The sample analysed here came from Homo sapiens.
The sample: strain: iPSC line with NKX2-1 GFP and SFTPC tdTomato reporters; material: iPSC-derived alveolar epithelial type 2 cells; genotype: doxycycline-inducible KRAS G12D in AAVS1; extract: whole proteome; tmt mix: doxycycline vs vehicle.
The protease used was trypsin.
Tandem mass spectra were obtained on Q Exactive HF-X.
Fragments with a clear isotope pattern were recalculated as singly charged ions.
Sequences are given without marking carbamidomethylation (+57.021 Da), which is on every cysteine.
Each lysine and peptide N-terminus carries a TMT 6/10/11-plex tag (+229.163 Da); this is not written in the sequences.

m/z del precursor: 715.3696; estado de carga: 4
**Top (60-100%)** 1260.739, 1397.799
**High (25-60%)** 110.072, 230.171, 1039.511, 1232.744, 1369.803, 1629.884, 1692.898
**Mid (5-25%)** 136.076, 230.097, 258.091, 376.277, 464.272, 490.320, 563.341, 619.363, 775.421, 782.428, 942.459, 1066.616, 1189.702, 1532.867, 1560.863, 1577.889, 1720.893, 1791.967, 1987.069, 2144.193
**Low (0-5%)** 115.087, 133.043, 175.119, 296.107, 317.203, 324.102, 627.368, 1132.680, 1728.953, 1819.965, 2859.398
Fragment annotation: y1 376.277, y2 490.320, y3 619.363, y4 782.428, y5 942.459, y6 1039.511, b1 317.203, b2 464.272, b3 563.341, b5 775.421, b6 1132.680, b7 1189.702, b8 1260.739, b9 1397.799, b10 1560.863, b11 1720.893, b12 1819.965, a8 1232.744, a9 1369.803, a10 1532.867, a11 1692.898, a12 1791.967, internal PC-CO 230.097, internal PC 258.091, internal YC-CO 296.107, internal YC 324.102, internal PDKG 627.368, Imm-H 110.072, Imm-C(cam) 133.043, Imm-Y 136.076, intact tag 230.171
Candidate: SFVPDKGAHYCVPCYENK
Est. probability: 99%
PTMs: only the fixed ones
Elemental formula: C120[13C]12H199N28[15N]3O35S2
Calculated mass: 2857.4500 Da
Mass error: -0.2 ppm
Intensity explained: 87%
Backbone bonds with an ion: 16 of 17
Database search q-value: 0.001
Precursor neutral mass: 2857.449 Da
Order not fixed by the main ion series: P4-D5